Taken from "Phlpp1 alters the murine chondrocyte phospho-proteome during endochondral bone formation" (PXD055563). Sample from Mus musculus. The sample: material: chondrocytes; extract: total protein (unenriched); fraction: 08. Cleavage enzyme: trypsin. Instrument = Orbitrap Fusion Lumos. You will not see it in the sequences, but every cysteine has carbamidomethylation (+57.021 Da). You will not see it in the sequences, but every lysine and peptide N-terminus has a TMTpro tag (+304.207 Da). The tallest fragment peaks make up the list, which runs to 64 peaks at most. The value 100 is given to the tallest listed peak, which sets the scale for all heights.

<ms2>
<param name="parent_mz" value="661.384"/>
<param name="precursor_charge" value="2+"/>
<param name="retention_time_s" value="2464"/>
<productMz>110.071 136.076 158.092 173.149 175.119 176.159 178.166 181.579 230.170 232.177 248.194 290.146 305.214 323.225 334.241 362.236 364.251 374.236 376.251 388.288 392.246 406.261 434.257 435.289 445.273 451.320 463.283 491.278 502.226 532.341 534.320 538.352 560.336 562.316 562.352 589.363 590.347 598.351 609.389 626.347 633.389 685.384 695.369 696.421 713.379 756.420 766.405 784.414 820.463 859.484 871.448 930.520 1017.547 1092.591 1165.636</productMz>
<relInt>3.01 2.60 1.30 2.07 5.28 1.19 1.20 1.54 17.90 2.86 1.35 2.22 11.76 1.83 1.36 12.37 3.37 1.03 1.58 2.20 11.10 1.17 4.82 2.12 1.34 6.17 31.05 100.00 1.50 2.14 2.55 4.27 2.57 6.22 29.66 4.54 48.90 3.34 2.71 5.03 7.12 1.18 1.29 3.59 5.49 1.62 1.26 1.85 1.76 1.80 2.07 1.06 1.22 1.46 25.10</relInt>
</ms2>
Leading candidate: SAYSASK 99%
Modified residues: only the fixed ones; Formula: C46[13C]14H98N10[15N]4O18; Calculated monoisotopic mass: 1320.7535 Da; Bond coverage: 6 of 6; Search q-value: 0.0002; From protein: Dehydrogenase/reductase SDR family member 7B (Dhrs7b, Q99J47); Position in protein: 203-209; Order not fixed by the main ion series: none
Fragment assignments: 451.320 = y1 +K | 538.352 = y2 +S | 609.389 = y3 +A | 696.421 = y4 +S | 859.484 = y5 +Y | 930.520 = y6 +A | 392.246 = b1 +S | 463.283 = b2 +A | 626.347 = b3 +Y | 713.379 = b4 +S | 784.414 = b5 +A | 871.448 = b6 +S | 445.273 = b2-H2O | 695.369 = b4-H2O | 766.405 = b5-H2O | 364.251 = a1 | 435.289 = a2 | 598.351 = a3 | 685.384 = a4 | 756.420 = a5 | 136.076 = immonium Y | 305.214 = cleaved tag